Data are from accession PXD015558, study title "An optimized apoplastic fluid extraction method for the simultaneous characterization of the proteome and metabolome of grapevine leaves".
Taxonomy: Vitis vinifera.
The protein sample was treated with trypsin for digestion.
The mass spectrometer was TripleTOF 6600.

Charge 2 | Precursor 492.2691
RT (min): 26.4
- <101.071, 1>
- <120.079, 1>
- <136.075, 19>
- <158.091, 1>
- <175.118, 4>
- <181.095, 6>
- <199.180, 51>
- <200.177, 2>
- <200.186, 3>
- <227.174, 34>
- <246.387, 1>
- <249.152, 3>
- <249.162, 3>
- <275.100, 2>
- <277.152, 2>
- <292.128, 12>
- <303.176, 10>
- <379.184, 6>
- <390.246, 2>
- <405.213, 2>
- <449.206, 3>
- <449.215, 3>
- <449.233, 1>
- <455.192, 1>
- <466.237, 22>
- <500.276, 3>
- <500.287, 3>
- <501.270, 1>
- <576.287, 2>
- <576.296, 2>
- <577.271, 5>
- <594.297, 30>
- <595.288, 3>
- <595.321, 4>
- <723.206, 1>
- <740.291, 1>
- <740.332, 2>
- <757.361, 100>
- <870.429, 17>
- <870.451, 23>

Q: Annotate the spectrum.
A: y1 at 175.118 | y3 at 303.176 | y4 at 466.237 | y5 at 594.297 | y6 at 757.361 | y6 2+ at 379.184 | y7 at 870.451 | b2 at 227.174 | y1-NH3 at 158.091 | y4-NH3 at 449.215 | y5-NH3 at 577.271 | y6-NH3 at 740.332 | b4-H2O at 500.287 | b4-NH3 at 501.270 | a2 at 199.180 | int. LY-CO at 249.162 | int. LY at 277.152 | int. YQ at 292.128 | int. LYQ at 405.213 | int. YQY at 455.192 | Q immonium at 101.071 | Y immonium at 136.075 | a2 13C at 200.186

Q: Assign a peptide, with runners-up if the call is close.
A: ILYQYGAR
Estimated probability: 99%